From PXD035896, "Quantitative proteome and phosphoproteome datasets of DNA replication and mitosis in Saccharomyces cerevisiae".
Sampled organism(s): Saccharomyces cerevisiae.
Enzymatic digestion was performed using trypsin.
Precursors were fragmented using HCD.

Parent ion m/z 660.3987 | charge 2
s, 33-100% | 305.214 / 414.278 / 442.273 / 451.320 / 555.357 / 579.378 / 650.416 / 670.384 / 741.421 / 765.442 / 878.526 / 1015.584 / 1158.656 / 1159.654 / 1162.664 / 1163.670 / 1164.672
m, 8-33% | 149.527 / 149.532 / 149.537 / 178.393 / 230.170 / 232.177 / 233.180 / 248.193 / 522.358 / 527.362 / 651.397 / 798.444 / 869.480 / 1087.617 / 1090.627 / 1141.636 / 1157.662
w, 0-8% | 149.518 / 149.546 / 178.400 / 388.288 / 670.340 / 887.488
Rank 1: [TMTpro]-HIDAGAK[TMTpro]
Posterior probability: 99%
Modified residues: a TMTpro tag on the N-terminus and a TMTpro tag on K7 | Matched intensity: 54% | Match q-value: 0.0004
Interpreted peaks:
m/z 451.320: y1
m/z 522.358: y2
m/z 579.378: y3
m/z 650.416: y4
m/z 765.442: y5
m/z 878.526: y6
m/z 442.273: b1
m/z 555.357: b2
m/z 670.384: b3
m/z 741.421: b4
m/z 798.444: b5
m/z 869.480: b6
m/z 414.278: a1
m/z 527.362: a2
m/z 651.397: p-H2O 2+
m/z 305.214: tag ion